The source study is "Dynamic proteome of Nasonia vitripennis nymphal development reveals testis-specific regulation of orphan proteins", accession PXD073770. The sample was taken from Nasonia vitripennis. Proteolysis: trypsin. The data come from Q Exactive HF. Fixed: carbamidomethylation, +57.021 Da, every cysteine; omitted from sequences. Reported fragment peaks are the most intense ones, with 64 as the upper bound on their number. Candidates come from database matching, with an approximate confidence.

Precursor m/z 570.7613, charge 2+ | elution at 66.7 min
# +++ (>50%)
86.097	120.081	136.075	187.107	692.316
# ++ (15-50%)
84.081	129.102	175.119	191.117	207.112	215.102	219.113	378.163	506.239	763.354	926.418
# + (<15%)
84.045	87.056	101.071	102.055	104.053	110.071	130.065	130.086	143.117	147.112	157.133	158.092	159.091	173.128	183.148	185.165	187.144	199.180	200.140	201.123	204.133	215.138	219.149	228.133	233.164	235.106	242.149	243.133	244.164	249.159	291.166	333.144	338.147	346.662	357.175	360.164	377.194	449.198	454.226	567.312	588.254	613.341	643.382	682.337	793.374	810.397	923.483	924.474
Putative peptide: DVYAWEAMR
Posterior probability: 0.99
PTMs: none; Precursor mass error: +0.9 ppm; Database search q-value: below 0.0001; Taxon: Nasonia vitripennis; Precursor neutral mass: 1139.508 Da; Residues the ladder does not order: D1-V2, A7-M8
Fragment annotation: Y immonium 136.075; a2 187.107; y5 692.316; y6 763.354; y7 926.418; b2 215.102; y1 175.119; y4 506.239; int YA-CO 207.112; b3 378.163; y3 377.194; int YA 235.106; W immonium 159.091; E-H2O immonium 84.045; E immonium 102.055; b4 449.198; y5-NH3²⁺ 338.147; y5²⁺ 346.662; M immonium 104.053; y1-NH3 158.092
Another precursor seems to contribute: AFLQDLYSGK (2+), giving y1 147.112; y2 204.133; b2 219.113; y3 291.166; y4 454.226; y5 567.312; y6 682.337; y7 810.397; y8 923.483